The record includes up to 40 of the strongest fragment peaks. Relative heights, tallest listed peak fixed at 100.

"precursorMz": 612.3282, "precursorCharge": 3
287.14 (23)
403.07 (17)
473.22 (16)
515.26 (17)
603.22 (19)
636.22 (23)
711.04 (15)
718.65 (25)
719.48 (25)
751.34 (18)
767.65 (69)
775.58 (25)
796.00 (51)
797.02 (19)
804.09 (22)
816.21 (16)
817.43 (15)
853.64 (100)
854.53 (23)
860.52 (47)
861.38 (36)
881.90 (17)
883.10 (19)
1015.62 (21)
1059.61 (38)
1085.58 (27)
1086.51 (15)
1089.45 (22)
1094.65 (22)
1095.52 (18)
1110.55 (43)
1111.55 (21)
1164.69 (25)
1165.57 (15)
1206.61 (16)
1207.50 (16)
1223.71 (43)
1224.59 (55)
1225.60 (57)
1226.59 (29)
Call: VEGIGYDFVPQVLDRK
Estimated confidence: 99%
Molecular formula: C84H131N21O25
Theoretical neutral mass: 1833.9625 Da
Precursor error: +0.1 ppm
Bond coverage: 12 of 15
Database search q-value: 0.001
Organism: Saccharomyces cerevisiae
Precursor neutral mass: 1833.963 Da
Order taken from the database: F8-P10, L13-D14
Identified fragments: 853.64 [c15(2+)] | 767.65 [z13(2+)] | 796.00 [z14(2+)] | 860.52 [z15(2+)] | 1085.58 [z9] | 775.58 [y13(2+)] | 287.14 [z2] | 636.22 [c6] | 804.09 [y14(2+)] | 1094.65 [c10] | 603.22 [b11(2+)] | 751.34 [c7] | 515.26 [z4] | 473.22 [c5] | 711.04 [z12(2+)]

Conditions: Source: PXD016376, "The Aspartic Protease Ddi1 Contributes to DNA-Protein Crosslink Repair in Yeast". Taxon: Saccharomyces cerevisiae. The sample: material: chromatin fraction. For digestion, trypsin was used. Setup: Orbitrap Fusion, EThcD. Fragment tolerance: 0.5 m/z.